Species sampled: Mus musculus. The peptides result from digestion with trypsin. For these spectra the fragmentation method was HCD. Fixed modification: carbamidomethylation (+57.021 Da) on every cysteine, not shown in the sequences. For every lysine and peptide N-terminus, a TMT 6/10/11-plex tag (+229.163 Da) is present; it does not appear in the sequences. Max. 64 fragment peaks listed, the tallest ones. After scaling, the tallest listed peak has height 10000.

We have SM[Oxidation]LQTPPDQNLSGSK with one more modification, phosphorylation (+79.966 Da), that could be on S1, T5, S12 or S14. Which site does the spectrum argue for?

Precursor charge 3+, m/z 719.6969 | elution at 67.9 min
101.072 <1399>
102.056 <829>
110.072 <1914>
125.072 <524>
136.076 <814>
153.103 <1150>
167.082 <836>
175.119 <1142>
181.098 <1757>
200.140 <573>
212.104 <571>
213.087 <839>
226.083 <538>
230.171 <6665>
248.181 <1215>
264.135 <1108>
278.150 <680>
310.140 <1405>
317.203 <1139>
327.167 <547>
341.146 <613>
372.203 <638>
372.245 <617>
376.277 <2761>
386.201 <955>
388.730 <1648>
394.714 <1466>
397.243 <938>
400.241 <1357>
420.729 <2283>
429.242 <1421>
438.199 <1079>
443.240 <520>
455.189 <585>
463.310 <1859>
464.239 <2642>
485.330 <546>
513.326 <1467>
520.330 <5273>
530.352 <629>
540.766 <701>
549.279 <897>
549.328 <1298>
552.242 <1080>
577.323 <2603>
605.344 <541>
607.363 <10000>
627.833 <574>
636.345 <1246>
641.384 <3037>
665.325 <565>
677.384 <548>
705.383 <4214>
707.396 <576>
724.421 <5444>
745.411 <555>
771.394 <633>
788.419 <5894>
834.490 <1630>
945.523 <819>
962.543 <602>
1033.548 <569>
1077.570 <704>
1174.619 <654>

The modification lies on T5, hence SM[Oxidation]LQT[Phospho]PPDQNLSGSK. The signal assigned to b2+ at 464.239, b3+ at 577.323 and b4+ at 705.383 is compatible with T5 and not with S1. The site that agrees with y4+ at 607.363, y10++ at 636.345 and y6+ at 834.490 is T5 and not S12. Compatible with y2+ at 463.310, y3+ at 520.330 and y4+ at 607.363: T5. Not compatible: S14.

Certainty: 99%
Assignments:
376.277	y1+
463.310	y2+
520.330	y3+
607.363	y4+
834.490	y6+
962.543	y7+
1077.570	y8+
1174.619	y9+
636.345	y10++
317.203	b1+
464.239	b2+
577.323	b3+
705.383	b4+
945.523	y7-NH3+
627.833	y10-NH3++
400.241	b2-CH4SO+
513.326	b3-CH4SO+
641.384	b4-CH4SO+
788.419	b5-H3PO4+
549.328	a3+
677.384	a4+
213.087	internal PD
310.140	internal PPD
341.146	internal PDQ
438.199	internal PPDQ
455.189	internal PDQN
552.242	internal PPDQN
665.325	internal PPDQNL
101.072	imm(Q)
230.171	whole tag